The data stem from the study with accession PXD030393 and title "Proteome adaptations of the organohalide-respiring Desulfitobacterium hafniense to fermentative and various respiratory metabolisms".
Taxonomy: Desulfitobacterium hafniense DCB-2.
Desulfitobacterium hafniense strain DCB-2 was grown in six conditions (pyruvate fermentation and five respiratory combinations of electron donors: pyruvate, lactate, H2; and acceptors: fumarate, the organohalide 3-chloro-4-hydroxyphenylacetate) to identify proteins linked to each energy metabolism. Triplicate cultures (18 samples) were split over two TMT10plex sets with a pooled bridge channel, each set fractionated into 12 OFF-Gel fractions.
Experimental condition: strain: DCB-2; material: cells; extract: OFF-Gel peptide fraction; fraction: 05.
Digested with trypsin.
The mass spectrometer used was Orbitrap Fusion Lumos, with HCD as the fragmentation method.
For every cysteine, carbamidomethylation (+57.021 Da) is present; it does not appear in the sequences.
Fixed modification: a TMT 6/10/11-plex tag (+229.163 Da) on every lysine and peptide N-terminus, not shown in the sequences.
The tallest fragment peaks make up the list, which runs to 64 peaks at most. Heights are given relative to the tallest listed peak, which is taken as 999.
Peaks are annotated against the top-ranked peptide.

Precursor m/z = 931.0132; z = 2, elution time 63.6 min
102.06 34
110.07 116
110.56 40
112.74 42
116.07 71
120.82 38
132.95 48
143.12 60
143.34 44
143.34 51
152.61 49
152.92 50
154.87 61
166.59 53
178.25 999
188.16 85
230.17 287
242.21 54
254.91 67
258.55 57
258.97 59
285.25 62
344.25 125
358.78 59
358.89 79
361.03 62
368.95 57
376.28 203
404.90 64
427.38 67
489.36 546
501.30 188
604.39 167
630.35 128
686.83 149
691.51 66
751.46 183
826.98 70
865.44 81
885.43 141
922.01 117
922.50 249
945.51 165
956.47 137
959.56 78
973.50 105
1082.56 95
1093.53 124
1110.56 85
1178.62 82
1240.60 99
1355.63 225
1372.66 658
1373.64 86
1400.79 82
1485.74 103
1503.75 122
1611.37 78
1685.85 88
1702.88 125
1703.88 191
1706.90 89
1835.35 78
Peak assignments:
mz,ion
376.28,y1
489.36,y2
604.39,y3
751.46,y4
959.56,y6
501.30,b2
630.35,b3
973.50,b7
1110.56,b8
1372.66,b10
686.83,b10^2
1485.74,b11
885.43,b6-NH3
956.47,b7-NH3
1093.53,b8-NH3
1240.60,b9-NH3
1355.63,b10-NH3
945.51,a7
1082.56,a8
922.01,precursor-H2O^2
922.50,precursor-NH3^2
102.06,imm E
110.07,imm H
230.17,tag ion
ID: RDENGTAHFDLK (very strong)
Chemical formula: C75[13C]8H131N21[15N]2O25
Precursor mass error: +12.0 ppm
Explained intensity: 54%
Bond coverage: 8 of 11
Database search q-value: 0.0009
Neutral mass: 1860.012 Da
Order not shown by the fragments: R1-D2, N4-T6